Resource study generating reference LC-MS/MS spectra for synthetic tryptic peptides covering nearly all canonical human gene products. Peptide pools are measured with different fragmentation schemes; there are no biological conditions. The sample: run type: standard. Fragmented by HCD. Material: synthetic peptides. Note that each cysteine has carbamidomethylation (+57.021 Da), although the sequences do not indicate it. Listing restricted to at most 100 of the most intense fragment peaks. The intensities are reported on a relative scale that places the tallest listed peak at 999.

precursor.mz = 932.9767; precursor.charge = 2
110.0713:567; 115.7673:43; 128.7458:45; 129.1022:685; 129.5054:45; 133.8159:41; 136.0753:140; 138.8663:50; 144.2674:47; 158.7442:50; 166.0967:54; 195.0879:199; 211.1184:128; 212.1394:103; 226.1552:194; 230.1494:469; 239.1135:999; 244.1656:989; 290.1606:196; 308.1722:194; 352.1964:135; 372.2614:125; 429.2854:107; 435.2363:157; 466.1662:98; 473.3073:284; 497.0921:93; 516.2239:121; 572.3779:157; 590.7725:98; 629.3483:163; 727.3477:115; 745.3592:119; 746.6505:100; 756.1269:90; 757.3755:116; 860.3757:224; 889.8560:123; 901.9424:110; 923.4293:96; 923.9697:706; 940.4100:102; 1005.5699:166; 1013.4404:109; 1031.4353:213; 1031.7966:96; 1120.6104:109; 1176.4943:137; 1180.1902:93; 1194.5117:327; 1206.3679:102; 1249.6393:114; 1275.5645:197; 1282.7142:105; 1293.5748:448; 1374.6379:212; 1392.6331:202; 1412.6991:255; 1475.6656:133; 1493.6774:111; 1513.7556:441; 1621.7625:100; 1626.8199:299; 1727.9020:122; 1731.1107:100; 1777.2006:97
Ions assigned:
imm H: 110.07
y1-H2O: 129.10
imm Y: 136.08
a2: 211.12
int. TK-H2O: 212.14
y2-H2O: 226.16
int. TK: 230.15
b2: 239.11
y2: 244.17
b3: 352.20
y3: 372.26
b4-H2O: 435.24
y4: 473.31
b9²⁺: 516.22
y5: 572.38
b6-H2O: 727.35
b6: 745.36
y13²⁺: 757.38
b7: 860.38
precursor-H2O²⁺: 923.97
y9: 1005.57
b9-H2O: 1013.44
b9: 1031.44
y10: 1120.61
b10-H2O: 1176.49
b10: 1194.51
y11: 1249.64
b11-H2O: 1275.56
b11: 1293.57
b12-H2O: 1374.64
b12: 1392.63
y12: 1412.70
b13-H2O: 1475.67
b13: 1493.68
y13: 1513.76
b14: 1621.76
y14: 1626.82
y15: 1727.90
What it could be:
1) HTLTYEDNGYVVTKPK (99%)
Modifications: none; Chemical formula: C84H129N21O27; Precursor mass error: +1.2 ppm; Intensity explained: 79%; Backbone bonds with an ion: 13 of 15; Neutral mass: 1863.939 Da; Order not shown by the fragments: N8-G9, P15-K16